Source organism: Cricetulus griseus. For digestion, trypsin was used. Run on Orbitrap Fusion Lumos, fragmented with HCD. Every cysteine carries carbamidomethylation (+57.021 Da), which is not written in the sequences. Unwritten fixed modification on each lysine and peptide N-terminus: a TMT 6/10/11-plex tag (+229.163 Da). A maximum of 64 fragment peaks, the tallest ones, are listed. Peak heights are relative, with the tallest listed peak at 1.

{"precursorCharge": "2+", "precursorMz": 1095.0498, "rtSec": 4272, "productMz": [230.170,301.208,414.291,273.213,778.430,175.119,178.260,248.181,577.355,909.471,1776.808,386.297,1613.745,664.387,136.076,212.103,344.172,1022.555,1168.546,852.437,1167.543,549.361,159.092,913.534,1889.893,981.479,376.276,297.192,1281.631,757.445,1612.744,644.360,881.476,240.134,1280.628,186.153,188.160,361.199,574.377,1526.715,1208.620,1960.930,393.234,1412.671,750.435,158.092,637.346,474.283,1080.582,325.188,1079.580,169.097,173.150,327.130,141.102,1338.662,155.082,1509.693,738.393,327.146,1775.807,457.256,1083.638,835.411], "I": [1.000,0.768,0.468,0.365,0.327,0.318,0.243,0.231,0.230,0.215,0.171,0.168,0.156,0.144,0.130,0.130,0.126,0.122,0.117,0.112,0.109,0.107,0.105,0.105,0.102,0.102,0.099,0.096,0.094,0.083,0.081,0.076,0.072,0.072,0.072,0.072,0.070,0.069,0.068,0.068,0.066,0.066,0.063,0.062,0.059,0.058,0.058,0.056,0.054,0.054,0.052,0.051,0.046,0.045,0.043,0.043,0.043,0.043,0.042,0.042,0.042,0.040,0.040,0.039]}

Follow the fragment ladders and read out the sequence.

Since the precursor at m/z 1095.0498 has charge 2+, its neutral mass is 2188.085 Da.

Start at 19.018 (water plus a proton) and follow the y series from the C-terminus:
y1 175.119: +156.101 = R
y2 361.199: +186.080 = W
y3 474.283: +113.084 = L/I
y4 637.346: +163.063 = Y
y5 738.393: +101.047 = T
y6 852.437: +114.044 = N
y7 981.479: +129.042 = E
y? 1167.543: +186.064 = possibly W, or A + D, or E + G
y? 1280.628: +113.085 = L/I
y? 1612.744: +332.116 = a gap (residues unknown)
y? 1775.807: +163.063 = Y
MH+ minus the last y ion: 413.29 = possibly A + L/I, after taking off the terminal +229.16

b series, read from the N-terminus, starting from a proton (1.007):
b1 301.208: +300.201 = A with the terminal +229.16
b2 414.291: +113.083 = L/I
b3 577.355: +163.064 = Y
b4 664.387: +87.032 = S
b5 778.430: +114.043 = N
b6 909.471: +131.041 = M
b7 1022.555: +113.084 = L/I
b8 1079.580: +57.025 = G
b9 1208.620: +129.040 = E

The spectrum is assigned to ALYSNMLGEENTYLWR, calculated mass 2188.083 Da. The mass differences alone cannot distinguish L from I.

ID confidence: 0.99
Explained peaks: 175.119 -> y(1) | 361.199 -> y(2) | 474.283 -> y(3) | 637.346 -> y(4) | 738.393 -> y(5) | 852.437 -> y(6) | 981.479 -> y(7) | 1167.543 -> y(9) | 1280.628 -> y(10) | 1612.744 -> y(13) | 1775.807 -> y(14) | 301.208 -> b(1) | 414.291 -> b(2) | 577.355 -> b(3) | 664.387 -> b(4) | 778.430 -> b(5) | 909.471 -> b(6) | 1022.555 -> b(7) | 1079.580 -> b(8) | 1208.620 -> b(9) | 158.092 -> y(1)-17 | 344.172 -> y(2)-17 | 457.256 -> y(3)-17 | 835.411 -> y(6)-17 | 273.213 -> a(1) | 386.297 -> a(2) | 549.361 -> a(3) | 750.435 -> a(5) | 881.476 -> a(6) | 136.076 -> Y immonium | 159.092 -> W immonium | 230.170 -> cleaved tag | 1080.582 -> b(8) M+1 | 1168.546 -> y(9) M+1 | 1281.631 -> y(10) M+1 | 1613.745 -> y(13) M+1